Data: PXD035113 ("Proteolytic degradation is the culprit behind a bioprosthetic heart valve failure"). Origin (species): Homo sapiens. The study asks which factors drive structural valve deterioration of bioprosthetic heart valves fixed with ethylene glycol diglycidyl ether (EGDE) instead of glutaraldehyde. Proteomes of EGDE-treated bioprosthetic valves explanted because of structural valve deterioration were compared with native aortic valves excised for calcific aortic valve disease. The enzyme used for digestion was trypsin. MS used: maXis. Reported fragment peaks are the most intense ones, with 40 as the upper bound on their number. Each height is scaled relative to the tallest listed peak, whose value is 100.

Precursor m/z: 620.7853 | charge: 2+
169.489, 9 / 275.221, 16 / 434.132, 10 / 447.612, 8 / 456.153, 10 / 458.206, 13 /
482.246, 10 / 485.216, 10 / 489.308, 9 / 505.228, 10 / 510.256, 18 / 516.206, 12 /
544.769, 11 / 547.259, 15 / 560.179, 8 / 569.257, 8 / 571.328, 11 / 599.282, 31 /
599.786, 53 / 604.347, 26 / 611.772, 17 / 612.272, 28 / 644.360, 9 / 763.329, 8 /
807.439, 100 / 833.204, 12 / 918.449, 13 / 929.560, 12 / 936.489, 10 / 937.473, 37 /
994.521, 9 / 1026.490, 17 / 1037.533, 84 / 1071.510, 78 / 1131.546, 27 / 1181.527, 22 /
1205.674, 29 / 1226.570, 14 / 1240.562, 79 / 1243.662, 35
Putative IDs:
1. C(cam)GSETHHTRR (60%)
2. something unlisted (40%)
Matched peaks:
- 434.13: b4
- 611.77: p-H2O++
- 612.27: p-NH3++
- 807.44: y6
- 918.45: y7-H2O
- 936.49: y7
- 1240.56: p